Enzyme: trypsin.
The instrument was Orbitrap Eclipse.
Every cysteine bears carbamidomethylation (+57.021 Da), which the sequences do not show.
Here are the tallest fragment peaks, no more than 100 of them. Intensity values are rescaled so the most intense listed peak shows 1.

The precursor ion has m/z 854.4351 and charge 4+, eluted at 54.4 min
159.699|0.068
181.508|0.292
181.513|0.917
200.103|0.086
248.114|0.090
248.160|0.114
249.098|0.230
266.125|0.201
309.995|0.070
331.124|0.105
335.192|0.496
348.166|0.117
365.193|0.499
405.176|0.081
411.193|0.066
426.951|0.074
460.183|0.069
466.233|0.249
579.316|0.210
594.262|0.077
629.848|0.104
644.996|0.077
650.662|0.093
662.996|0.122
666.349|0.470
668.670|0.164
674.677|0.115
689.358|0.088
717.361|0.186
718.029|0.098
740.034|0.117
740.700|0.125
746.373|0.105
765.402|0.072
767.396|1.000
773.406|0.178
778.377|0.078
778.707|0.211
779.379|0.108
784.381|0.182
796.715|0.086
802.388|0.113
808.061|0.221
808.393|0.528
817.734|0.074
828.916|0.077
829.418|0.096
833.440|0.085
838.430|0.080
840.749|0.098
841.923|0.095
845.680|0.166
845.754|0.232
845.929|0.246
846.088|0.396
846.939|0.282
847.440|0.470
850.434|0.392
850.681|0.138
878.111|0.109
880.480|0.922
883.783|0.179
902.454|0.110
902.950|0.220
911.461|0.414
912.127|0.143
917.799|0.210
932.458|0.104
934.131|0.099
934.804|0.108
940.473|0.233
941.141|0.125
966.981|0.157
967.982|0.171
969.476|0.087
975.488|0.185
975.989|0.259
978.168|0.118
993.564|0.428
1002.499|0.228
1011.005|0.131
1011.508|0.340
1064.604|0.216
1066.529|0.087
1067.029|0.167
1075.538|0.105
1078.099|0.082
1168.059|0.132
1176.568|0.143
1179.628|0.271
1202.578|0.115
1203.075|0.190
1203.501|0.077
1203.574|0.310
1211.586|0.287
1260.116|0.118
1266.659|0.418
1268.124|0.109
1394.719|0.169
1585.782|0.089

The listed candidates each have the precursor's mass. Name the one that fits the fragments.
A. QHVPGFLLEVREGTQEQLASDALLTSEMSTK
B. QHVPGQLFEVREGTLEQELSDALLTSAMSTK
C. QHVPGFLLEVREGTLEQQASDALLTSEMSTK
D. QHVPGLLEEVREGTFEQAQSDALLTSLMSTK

The answer is D.

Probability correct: 99%
Fragment annotation:
- internal QA, 200.103
- b2-H2O, 248.114
- y2, 248.160
- b2-NH3, 249.098
- b2, 266.125
- internal QSD, 331.124
- y3, 335.192
- b3-NH3, 348.166
- b3, 365.193
- internal FEQ, 405.176
- y4, 466.233
- y5, 579.316
- b11²⁺, 629.848
- b17³⁺, 650.662
- y6, 666.349
- y7, 767.396
- b14²⁺, 773.406
- b21³⁺, 784.381
- b22³⁺, 808.061
- b22³⁺ M+1, 808.393
- b15-NH3²⁺, 838.430
- b23³⁺, 845.754
- b23³⁺ M+1, 846.088
- b15²⁺, 846.939
- b15²⁺ M+1, 847.440
- y8, 880.480
- b16-H2O²⁺, 902.454
- b16-NH3²⁺, 902.950
- b16²⁺, 911.461
- b17-NH3²⁺, 966.981
- b17²⁺, 975.488
- b17²⁺ M+1, 975.989
- y9, 993.564
- b18-NH3²⁺, 1002.499
- b18²⁺, 1011.005
- y10, 1064.604
- b19-NH3²⁺, 1066.529
- b19-NH3²⁺ M+1, 1067.029
- y11, 1179.628
- b22-H2O²⁺, 1202.578
- b22-NH3²⁺, 1203.075
- b22-NH3²⁺ M+1, 1203.574
- b22²⁺, 1211.586
- y12, 1266.659
- b23²⁺, 1268.124
- y13, 1394.719